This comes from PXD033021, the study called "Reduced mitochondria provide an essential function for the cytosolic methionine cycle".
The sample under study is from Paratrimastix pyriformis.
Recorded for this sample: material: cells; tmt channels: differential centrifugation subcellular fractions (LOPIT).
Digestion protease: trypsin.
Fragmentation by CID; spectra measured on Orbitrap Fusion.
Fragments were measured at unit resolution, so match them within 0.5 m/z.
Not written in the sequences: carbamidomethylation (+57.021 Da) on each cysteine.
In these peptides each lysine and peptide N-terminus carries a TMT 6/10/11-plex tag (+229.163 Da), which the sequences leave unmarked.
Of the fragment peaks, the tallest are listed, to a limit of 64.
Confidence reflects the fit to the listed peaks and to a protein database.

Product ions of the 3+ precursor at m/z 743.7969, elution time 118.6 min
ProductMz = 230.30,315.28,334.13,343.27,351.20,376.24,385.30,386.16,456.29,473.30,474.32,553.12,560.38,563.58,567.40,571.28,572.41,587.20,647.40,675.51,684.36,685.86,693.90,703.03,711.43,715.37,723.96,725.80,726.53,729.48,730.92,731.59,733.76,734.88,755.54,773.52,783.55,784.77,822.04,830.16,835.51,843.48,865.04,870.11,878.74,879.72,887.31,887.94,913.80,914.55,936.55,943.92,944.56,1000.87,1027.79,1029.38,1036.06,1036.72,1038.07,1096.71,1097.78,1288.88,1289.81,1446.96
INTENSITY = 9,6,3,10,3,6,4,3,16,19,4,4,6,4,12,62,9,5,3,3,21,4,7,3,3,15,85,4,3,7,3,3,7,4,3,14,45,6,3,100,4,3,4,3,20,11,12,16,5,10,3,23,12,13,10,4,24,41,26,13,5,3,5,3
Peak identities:
376.24	y1 +K
473.30	y2 +P
560.38	y3 +S
647.40	y4 +S
843.48	y6 +VP
1096.71	y9 +PGV
675.51	y11^2 +PR
1446.96	y12 +P
723.96	y12^2
773.52	y13^2 +V
830.16	y14^2 +L
887.94	y15^2 +D
943.92	y16^2 +L
343.27	b1 +L
456.29	b2 +L
571.28	b3 +D
684.36	b4 +L
783.55	b5 +V
567.40	b8^2 +PPR
693.90	b11^2 +PGV
835.51	b14^2 +VPS
726.53	y5-H2O
870.11	b15-H2O^2
315.28	a1
755.54	a5
715.37	y12-NH3^2 or y12-H2O^2
878.74	y15-H2O^2 or b15^2
474.32	y2 M+1
572.41	b3 M+1
1097.78	y9 M+1
Top hit: LLDLVPPRPGVVPSSPK
Estimated probability: 0.99
Formula: C98[13C]8H179N23[15N]2O26
Organism: Paratrimastix pyriformis
Observed mass: 2228.369 Da
Residues the ladder does not order: P7-R8, P9-V11, V12-P13